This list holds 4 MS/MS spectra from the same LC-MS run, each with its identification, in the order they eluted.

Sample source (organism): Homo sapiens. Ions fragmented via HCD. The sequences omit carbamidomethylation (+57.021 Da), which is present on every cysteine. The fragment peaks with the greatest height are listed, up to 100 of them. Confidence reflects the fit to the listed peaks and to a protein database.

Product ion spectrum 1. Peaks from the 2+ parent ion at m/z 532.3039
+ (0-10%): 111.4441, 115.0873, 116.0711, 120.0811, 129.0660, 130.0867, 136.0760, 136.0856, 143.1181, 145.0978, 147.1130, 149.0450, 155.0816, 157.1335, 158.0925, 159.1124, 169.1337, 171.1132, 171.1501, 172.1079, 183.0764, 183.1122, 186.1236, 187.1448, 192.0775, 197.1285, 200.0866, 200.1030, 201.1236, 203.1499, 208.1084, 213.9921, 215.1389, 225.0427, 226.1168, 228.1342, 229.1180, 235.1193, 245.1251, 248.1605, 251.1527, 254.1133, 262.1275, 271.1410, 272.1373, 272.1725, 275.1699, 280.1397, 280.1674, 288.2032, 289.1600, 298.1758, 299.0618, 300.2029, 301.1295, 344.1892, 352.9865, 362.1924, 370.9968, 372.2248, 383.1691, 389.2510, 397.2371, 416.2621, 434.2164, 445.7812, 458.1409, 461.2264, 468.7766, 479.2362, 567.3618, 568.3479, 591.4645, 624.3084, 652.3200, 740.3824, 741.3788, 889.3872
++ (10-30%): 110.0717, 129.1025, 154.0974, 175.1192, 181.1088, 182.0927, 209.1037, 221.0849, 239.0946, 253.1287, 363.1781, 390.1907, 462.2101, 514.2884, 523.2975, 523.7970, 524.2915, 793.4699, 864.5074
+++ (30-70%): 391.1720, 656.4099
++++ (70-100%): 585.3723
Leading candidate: QAAHAPVTLR, confident
Fragment matches:
110.0717	immonium H
158.0925	y1-NH3
169.1337	internal-PV-CO
172.1079	a2
175.1192	y1
181.1088	internal-AH-CO
182.0927	b2-H2O
183.0764	b2-NH3
183.1122	internal-VT-H2O
187.1448	internal-TL-CO
197.1285	internal-PV
200.1030	b2
201.1236	internal-VT
209.1037	internal-AH
215.1389	internal-TL
253.1287	b3-H2O
254.1133	b3-NH3
271.1410	b3
280.1397	internal-AAH
280.1674	internal-PVT-H2O
288.2032	y2
298.1758	internal-PVT
372.2248	y3-NH3
389.2510	y3
390.1907	b4-H2O
391.1720	b4-NH3
397.2371	y7++
461.2264	b5-H2O
462.2101	b5-NH3
479.2362	b5
523.2975	p-H2O++
567.3618	y5-H2O
568.3479	y5-NH3
585.3723	y5
656.4099	y6
793.4699	y7
864.5074	y8

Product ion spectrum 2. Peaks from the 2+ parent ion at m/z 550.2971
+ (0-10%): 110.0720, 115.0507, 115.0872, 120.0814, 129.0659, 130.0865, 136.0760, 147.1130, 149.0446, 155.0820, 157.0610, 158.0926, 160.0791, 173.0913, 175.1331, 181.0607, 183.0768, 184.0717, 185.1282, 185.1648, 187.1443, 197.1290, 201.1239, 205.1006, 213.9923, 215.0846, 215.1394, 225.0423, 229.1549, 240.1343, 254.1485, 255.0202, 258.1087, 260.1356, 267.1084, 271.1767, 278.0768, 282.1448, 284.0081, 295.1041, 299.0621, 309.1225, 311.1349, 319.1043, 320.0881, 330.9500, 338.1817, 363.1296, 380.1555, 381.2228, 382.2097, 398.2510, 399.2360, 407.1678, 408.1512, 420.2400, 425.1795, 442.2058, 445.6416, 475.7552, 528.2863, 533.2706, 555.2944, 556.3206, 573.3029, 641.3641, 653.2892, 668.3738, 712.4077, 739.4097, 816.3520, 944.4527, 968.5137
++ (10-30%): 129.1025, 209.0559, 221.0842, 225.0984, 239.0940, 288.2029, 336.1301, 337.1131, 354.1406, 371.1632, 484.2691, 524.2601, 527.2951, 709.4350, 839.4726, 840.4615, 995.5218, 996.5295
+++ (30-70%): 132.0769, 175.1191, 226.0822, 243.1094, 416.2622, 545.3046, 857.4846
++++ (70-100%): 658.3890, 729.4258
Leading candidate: NQQALEQLR, confident
Fragment matches:
158.0926	y1-NH3
175.1191	y1
185.1282	internal-AL
225.0984	b2-H2O
226.0822	b2-NH3
243.1094	b2
258.1087	internal-EQ
271.1767	y2-NH3
288.2029	y2
354.1406	b3-NH3
371.1632	b3
398.2510	y3-H2O
399.2360	y3-NH3
416.2622	y3
420.2400	y7-H2O++
425.1795	b4-NH3
442.2058	b4
484.2691	y8-H2O++
527.2951	y4-H2O
545.3046	y4
555.2944	b5
641.3641	y5-NH3
658.3890	y5
729.4258	y6
839.4726	y7-H2O
840.4615	y7-NH3
857.4846	y7
968.5137	y8-NH3

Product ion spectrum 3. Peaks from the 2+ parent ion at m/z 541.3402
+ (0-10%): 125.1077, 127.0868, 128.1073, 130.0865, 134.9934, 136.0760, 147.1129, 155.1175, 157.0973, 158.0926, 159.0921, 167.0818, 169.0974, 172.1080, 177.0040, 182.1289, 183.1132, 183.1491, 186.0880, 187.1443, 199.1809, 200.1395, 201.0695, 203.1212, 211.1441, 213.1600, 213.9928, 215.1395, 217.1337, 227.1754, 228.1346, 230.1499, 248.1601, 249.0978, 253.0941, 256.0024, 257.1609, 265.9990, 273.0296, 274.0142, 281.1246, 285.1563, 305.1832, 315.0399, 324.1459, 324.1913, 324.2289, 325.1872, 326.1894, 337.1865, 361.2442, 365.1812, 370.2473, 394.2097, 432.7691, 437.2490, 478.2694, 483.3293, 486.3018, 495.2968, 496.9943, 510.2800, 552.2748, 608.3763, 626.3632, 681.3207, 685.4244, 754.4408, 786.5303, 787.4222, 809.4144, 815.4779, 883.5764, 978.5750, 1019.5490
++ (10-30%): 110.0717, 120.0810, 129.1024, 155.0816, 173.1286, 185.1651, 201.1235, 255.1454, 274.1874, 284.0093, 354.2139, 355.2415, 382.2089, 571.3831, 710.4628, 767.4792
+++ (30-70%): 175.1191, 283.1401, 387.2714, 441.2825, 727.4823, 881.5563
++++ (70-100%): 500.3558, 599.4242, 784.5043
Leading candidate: LSPGQVIIVR, confident
Fragment matches:
127.0868	internal-PG-CO
155.0816	internal-PG
158.0926	y1-NH3
173.1286	a2
175.1191	y1
183.1132	b2-H2O
185.1651	internal-VI-CO
186.0880	internal-GQ
199.1809	internal-II-CO
200.1395	internal-QV-CO
201.1235	b2
213.1600	internal-VI
227.1754	internal-II
228.1346	internal-QV
257.1609	y2-NH3
274.1874	y2
283.1401	internal-PGQ
285.1563	internal-GQV
337.1865	b4-H2O
370.2473	y3-NH3
382.2089	internal-PGQV
387.2714	y3
432.7691	y8-NH3++
441.2825	y8++
483.3293	y4-NH3
500.3558	y4
599.4242	y5
608.3763	internal-PGQVII
710.4628	y6-NH3
727.4823	y6
767.4792	y7-NH3
784.5043	y7
881.5563	y8

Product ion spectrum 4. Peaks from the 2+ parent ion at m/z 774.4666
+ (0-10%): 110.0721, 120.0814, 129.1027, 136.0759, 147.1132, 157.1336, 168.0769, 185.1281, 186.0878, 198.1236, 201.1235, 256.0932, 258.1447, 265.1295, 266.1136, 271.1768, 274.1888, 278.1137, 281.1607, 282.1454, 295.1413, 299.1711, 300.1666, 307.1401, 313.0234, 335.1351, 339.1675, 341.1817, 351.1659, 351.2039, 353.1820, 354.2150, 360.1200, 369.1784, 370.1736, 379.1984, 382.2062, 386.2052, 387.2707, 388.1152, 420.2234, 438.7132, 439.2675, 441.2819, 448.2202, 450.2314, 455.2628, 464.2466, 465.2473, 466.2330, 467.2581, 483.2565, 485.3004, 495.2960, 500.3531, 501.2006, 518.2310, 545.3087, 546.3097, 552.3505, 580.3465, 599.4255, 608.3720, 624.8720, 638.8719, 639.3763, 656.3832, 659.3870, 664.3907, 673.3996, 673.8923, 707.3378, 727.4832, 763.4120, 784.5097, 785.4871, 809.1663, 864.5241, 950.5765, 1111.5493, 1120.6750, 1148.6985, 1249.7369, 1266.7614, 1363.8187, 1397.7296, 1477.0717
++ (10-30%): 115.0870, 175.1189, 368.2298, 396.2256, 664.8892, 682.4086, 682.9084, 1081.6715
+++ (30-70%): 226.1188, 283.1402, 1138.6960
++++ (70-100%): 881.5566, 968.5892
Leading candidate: ALPQGLSPGQVIIVR, confident
Fragment matches:
157.1336	a2
175.1189	y1
185.1281	b2
186.0878	internal-QG
198.1236	internal-PQ-CO
201.1235	internal-LS
226.1188	internal-PQ
258.1447	internal-GLS
274.1888	y2
283.1402	internal-PQG
299.1711	internal-QGL
370.1736	internal-SPGQ
382.2062	internal-PGQV
386.2052	internal-QGLS
387.2707	y3
396.2256	internal-LPQG
439.2675	a5
441.2819	y8++
450.2314	b5-NH3
467.2581	b5
483.2565	internal-PQGLS
495.2960	internal-PGQVI
500.3531	y4
552.3505	a6
580.3465	b6
599.4255	y5
624.8720	y12-H2O++
673.3996	y13-H2O++
673.8923	y13-NH3++
682.4086	y13++
682.9084	y13++ iso1
727.4832	y6
784.5097	y7
864.5241	y8-NH3
881.5566	y8
950.5765	y9-H2O
968.5892	y9
1081.6715	y10
1120.6750	y11-H2O
1138.6960	y11
1249.7369	y12-NH3
1266.7614	y12
1363.8187	y13